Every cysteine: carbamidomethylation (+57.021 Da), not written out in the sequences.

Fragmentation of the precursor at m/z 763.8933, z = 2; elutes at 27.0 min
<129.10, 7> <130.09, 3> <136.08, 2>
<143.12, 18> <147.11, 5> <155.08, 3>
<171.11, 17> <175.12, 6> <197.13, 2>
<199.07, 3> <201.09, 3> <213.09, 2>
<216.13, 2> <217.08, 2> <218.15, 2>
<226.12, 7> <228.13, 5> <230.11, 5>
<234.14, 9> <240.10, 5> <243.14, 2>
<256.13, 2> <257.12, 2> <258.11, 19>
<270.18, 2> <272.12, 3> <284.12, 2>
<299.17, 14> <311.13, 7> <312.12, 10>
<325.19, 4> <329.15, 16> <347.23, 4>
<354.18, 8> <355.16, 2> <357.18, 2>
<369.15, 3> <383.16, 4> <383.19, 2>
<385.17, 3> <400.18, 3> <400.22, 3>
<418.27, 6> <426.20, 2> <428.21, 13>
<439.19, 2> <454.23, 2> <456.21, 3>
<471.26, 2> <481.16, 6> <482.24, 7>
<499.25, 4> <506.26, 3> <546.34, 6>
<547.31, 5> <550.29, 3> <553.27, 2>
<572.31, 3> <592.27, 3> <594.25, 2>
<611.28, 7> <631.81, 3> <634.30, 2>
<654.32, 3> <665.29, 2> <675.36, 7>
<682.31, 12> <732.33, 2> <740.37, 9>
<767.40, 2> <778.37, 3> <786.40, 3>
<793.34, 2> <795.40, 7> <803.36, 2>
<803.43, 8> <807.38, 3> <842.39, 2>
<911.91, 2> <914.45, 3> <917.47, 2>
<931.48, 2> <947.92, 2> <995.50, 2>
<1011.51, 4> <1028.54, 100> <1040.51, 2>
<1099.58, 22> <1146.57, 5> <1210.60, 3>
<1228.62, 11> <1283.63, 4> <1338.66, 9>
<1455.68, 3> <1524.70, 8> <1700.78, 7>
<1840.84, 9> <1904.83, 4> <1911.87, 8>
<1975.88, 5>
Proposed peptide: AVQEAPQQQEALSK
Assignment confidence: 99%
Mods: none | Formula: C64H107N19O24 | Calculated mass: 1525.7736 Da | Matched intensity: 67% | Precursor neutral mass: 1525.772 Da
Peak identities:
147.11 → y1
234.14 → y2
347.23 → y3
418.27 → y4
547.31 → y5
675.36 → y6
803.43 → y7
931.48 → y8
1028.54 → y9
1099.58 → y10
550.29 → y10^2
1228.62 → y11
171.11 → b2
299.17 → b3
428.21 → b4
499.25 → b5
129.10 → y1-H2O
130.09 → y1-NH3
216.13 → y2-H2O
786.40 → y7-NH3
914.45 → y8-NH3
1011.51 → y9-NH3
506.26 → y9-NH3^2
1210.60 → y11-H2O
1338.66 → y12-H2O
143.12 → a2
400.22 → a4
471.26 → a5
201.09 → internal EA
226.12 → internal PQ
228.13 → internal VQ
230.11 → internal QE-CO
240.10 → internal QE-H2O
257.12 → internal QQ
258.11 → internal QE
311.13 → internal QEA-H2O
329.15 → internal QEA
354.18 → internal PQQ
357.18 → internal VQE
426.20 → internal QEAP
482.24 → internal PQQQ
611.28 → internal PQQQE
682.31 → internal PQQQEA

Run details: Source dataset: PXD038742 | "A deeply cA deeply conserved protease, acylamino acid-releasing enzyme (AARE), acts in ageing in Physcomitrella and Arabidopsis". Recorded for this sample: organism: Physcomitrella patens. Digestion: trypsin. The instrument used was Q Exactive.